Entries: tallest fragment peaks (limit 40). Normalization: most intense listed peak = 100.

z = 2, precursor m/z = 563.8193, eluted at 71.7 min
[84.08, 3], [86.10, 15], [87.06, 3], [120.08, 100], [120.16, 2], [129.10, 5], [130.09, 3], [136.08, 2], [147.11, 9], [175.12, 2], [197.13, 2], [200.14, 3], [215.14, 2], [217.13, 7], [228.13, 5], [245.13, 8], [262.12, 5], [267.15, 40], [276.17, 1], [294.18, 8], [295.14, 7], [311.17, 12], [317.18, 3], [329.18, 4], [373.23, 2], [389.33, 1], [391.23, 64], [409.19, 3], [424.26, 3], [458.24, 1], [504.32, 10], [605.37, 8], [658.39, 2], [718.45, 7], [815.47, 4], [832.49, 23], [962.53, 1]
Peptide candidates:
1) FFNLTLPFK: confident, 99%
Modifications: none
Chemical formula: C58H83N11O12
Mass error: +1.6 ppm
Cleavages seen: 7 of 8
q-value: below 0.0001
Neutral mass: 1125.624 Da
Stretches of unproven order: none
Assigned peaks: Imm-K-NH3 at 84.08 | Imm-L/I at 86.10 | Imm-N at 87.06 | Imm-F at 120.08 | y_1-H2O at 129.10 | y_1-NH3 at 130.09 | y_1 at 147.11 | internal-LT-H2O at 197.13 | internal-NL-CO at 200.14 | internal-LT at 215.14 | internal-PF-CO at 217.13 | internal-NL at 228.13 | internal-PF at 245.13 | internal-FN at 262.12 | a_2 at 267.15 | y_2-H2O at 276.17 | y_2 at 294.18 | b_2 at 295.14 | internal-NLT-H2O at 311.17 | internal-NLT at 329.18 | y_3-H2O at 373.23 | y_3 at 391.23 | b_3 at 409.19 | y_4 at 504.32 | y_5 at 605.37 | y_6 at 718.45 | y_7-NH3 at 815.47 | y_7 at 832.49

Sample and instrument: The sample: organism: Treponema phagedenis; material: cell pellet. Proteins were proteolysed with trypsin. Instrument: Q Exactive.